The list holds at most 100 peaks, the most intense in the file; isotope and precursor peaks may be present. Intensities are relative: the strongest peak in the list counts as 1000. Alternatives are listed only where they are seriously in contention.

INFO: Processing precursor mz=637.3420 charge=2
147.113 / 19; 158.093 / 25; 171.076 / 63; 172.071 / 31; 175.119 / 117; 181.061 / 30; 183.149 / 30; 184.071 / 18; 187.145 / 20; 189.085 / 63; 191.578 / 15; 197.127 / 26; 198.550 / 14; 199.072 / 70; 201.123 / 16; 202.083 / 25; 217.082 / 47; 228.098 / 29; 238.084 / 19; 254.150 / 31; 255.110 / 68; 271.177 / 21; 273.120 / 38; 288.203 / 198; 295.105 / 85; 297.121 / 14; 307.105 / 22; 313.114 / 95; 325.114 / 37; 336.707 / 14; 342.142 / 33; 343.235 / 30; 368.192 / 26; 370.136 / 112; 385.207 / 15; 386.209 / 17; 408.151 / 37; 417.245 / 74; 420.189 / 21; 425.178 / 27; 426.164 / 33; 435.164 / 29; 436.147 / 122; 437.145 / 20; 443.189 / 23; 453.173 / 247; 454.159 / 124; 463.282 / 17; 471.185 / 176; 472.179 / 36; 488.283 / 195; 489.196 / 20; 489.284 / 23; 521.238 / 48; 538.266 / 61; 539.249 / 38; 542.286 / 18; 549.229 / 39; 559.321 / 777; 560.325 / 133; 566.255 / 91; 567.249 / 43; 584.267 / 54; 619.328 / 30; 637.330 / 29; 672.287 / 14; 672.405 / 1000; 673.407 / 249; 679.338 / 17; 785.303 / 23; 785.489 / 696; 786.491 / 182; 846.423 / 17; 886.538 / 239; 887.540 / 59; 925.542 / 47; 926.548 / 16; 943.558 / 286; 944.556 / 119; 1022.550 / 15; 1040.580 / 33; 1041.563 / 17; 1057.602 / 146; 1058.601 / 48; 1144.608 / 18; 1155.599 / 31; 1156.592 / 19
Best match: ESNGTIIAAELR
Confidence: 0.99
Modified residues: none
Mass error: +1.6 ppm
Matched intensity: 75%
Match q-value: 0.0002
Identified fragments:
- 158.093: y1-17
- 172.071: int. NG
- 175.119: y1
- 184.071: int. SN-18
- 189.085: a2
- 199.072: b2-18
- 202.083: int. SN
- 217.082: b2
- 255.110: int. NGT-18
- 271.177: y2-17
- 273.120: int. NGT
- 288.203: y2
- 313.114: b3-18
- 336.707: y6^2+
- 370.136: b4-18
- 385.207: int. IAAE
- 417.245: y3
- 463.282: y9-18^2+
- 471.185: b5-18
- 488.283: y4
- 489.196: b5
- 489.284: y4 iso1
- 559.321: y5
- 560.325: y5 iso1
- 584.267: b6-18
- 672.405: y6
- 673.407: y6 iso1
- 785.489: y7
- 786.491: y7 iso1
- 886.538: y8
- 887.540: y8 iso1
- 925.542: y9-18
- 926.548: y9-18 iso1
- 943.558: y9
- 944.556: y9 iso1
- 1040.580: y10-17
- 1057.602: y10
- 1058.601: y10 iso1

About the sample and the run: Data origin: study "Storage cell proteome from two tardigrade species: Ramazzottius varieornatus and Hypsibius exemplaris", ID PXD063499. The study's record names Ramazzottius varieornatus and Hypsibius exemplaris. Sample conditions: material: storage cells; treatment: starved 48 h. Protein cleavage by trypsin. Acquired on Orbitrap Exploris 480 with HCD.